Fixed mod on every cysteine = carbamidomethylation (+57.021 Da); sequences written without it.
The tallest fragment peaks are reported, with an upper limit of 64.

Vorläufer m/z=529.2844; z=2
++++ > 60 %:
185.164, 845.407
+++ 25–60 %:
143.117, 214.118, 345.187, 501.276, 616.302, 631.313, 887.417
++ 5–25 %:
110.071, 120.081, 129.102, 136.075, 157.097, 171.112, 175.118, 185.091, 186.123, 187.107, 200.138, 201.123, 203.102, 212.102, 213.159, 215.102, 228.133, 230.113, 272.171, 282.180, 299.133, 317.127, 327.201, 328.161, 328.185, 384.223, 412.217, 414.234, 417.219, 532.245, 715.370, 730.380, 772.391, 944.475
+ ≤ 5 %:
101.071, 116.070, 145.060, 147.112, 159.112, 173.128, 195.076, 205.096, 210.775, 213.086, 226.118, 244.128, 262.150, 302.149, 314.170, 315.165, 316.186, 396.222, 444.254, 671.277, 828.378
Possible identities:
- IVDVVDQNR: near certain
PTMs: none | Theoretical neutral mass: 1056.5564 Da | Precursor mass error: -2.0 ppm | Protein: Large ribosomal subunit protein eL14 (LOC116297418, A0A6P8I8S8) | Protein positions: 27-35 | Precursor neutral mass: 1056.554 Da
Peak assignments: y_1 at 175.118; y_3 at 417.219; y_4 at 532.245; y_5 at 631.313; y_6 at 730.380; y_7 at 845.407; y_8 at 944.475; b_2 at 213.159; b_3 at 328.185; y_7-17 at 828.378; a_2 at 185.164; int(VDV) at 314.170; imm(Q) at 101.071

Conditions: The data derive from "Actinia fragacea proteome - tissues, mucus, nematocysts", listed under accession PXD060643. The specimen is from Actinia fragacea. Recorded for this sample: extract: SDT buffer protein extract, trypsin digest. Digestion was done with trypsin. Mass spectrometer: Q Exactive HF. Fragmentation method: HCD.